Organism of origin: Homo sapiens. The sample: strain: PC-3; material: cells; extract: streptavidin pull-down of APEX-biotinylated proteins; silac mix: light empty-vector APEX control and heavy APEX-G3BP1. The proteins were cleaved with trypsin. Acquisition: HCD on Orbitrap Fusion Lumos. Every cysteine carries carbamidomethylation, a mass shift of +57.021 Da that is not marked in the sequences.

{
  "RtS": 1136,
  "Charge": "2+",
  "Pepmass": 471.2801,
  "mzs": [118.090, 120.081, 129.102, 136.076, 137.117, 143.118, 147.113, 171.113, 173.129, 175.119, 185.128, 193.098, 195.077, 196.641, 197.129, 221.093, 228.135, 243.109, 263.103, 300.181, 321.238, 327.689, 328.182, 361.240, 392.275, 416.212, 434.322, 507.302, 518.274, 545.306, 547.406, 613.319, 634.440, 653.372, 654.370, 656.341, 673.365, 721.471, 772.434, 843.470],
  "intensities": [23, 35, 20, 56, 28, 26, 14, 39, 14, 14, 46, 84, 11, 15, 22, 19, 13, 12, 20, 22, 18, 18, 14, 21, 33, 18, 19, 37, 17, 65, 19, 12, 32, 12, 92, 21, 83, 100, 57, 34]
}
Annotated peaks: 721.471 is y6+ | 193.098 is a2+ | 136.076 is Y immonium | 185.128 is y1+ | 634.440 is y5+ | 361.240 is y6++ | 434.322 is y3+ | 547.406 is y4+ | 221.093 is b2+ | 321.238 is y2+
Leading candidate: GYSSLLK(+8.01)R(+10.01) (99%)
Elemental formula: C29[13C]12H70N6[15N]6O12 | Mass error: -0.5 ppm | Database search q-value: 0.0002 | From protein: Probable ATP-dependent RNA helicase DDX5 (DDX5, P17844) | Order not shown by the fragments: G1-Y2